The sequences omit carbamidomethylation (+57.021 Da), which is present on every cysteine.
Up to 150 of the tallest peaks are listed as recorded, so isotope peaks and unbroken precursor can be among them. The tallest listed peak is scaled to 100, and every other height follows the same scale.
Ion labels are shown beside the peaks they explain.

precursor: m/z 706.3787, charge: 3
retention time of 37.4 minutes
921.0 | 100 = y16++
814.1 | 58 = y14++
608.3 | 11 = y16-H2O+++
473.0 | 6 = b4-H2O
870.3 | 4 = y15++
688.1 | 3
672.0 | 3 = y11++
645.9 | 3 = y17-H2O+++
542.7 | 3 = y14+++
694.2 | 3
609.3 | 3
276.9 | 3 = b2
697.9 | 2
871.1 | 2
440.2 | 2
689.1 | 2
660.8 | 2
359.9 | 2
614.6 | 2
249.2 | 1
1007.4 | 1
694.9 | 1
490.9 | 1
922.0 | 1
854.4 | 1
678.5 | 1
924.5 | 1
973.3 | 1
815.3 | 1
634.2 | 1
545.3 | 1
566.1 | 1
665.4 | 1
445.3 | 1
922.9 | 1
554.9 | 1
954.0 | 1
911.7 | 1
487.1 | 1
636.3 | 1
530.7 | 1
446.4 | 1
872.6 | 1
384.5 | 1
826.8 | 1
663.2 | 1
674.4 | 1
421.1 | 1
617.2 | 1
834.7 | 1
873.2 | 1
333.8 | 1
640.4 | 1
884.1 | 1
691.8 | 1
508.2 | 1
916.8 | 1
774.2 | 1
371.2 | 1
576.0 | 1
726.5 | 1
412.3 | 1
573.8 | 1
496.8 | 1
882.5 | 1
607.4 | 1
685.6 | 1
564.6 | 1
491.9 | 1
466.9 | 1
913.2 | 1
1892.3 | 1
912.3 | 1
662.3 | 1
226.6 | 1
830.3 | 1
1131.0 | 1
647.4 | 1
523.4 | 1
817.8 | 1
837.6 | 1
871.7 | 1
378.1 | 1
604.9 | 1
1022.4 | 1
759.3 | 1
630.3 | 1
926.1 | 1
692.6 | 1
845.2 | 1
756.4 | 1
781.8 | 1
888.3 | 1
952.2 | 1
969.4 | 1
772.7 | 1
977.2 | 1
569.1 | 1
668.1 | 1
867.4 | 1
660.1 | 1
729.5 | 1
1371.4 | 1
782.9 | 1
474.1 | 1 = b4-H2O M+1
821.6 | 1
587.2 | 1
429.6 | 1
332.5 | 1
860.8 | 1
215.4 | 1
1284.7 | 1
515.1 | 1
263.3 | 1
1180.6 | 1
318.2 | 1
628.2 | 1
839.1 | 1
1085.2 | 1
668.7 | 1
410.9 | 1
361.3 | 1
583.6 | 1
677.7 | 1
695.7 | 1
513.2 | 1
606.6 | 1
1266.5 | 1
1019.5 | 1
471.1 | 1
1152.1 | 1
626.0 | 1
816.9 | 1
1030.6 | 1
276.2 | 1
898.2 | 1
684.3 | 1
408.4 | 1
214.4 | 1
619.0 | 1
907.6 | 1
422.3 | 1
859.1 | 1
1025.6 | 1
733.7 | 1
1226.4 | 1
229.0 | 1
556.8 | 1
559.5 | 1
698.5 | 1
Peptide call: YLTLPADVLITSM[Oxidation]KDHQR
Estimated probability: 0.90
Modifications: oxidation on M13
Calculated mass: 2116.0987 Da
From protein: Glycine--tRNA ligase beta subunit (glyS, A0A2T5IKB5)
Organism: Trichococcus patagoniensis
Order not fixed by the main ion series: Y1-L2, P5-D7, V8-R18

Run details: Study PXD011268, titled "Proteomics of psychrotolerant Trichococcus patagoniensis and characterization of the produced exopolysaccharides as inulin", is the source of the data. Sample species: Trichococcus patagoniensis. Recorded for this sample: strain: DSM 18806T; material: cells; treatment: growth at 30 °C; extract: French press lysate, in-gel tryptic digest; fraction: gel slice a. Peptides were produced with trypsin as the protease. Mass spectrometer: LTQ Orbitrap. Fragmentation method: CID. Fragment m/z values are accurate only to about 0.5.